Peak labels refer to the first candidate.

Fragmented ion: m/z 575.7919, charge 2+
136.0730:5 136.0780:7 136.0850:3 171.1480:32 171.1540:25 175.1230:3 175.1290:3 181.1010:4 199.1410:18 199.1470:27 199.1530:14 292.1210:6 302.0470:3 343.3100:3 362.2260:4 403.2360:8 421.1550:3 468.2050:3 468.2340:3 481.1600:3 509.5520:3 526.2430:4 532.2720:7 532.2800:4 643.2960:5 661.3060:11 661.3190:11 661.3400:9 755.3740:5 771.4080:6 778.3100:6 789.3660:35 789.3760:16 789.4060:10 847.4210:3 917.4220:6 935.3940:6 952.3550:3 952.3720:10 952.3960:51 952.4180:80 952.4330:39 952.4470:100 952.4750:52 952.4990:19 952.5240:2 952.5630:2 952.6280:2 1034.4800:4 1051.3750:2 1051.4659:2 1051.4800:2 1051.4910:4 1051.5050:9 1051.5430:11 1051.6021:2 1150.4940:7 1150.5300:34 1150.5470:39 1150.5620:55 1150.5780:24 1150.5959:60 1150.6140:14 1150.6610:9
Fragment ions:
136.0780	imm. Y
171.1480	a2
199.1470	b2
403.2360	y3
468.2050	y7-NH3 2+
532.2720	y4
643.2960	y5-H2O
661.3190	y5
789.3760	y6
935.3940	y7-NH3
952.4330	y7
1034.4800	y8-NH3
1051.5050	y8
1150.5780	parent
Likeliest peptide: VVYQEELDR
Conf.: 99%
Modified residues: none | Matched intensity: 20% | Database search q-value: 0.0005 | Organism: Gossypium hirsutum | Neutral mass: 1149.569 Da | Order not fixed by the main ion series: L7-R9

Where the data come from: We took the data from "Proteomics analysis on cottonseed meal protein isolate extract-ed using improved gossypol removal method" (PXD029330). The sample derives from Gossypium hirsutum. The study developed an alkaline extraction with an acidified ethanol gossypol-removal step to make a cottonseed meal protein isolate fit for human food. Label-free shotgun proteomics compared the isolate before and after gossypol removal, with three biological replicates each. Digestibility fractions from an in vitro pepsin and trypsin/chymotrypsin assay were also profiled. Experimental condition: material: cottonseed meal protein isolate; treatment: gossypol removal (phosphoric acid in ethanol). Digestion: trypsin. The spectra were recorded on TripleTOF 6600.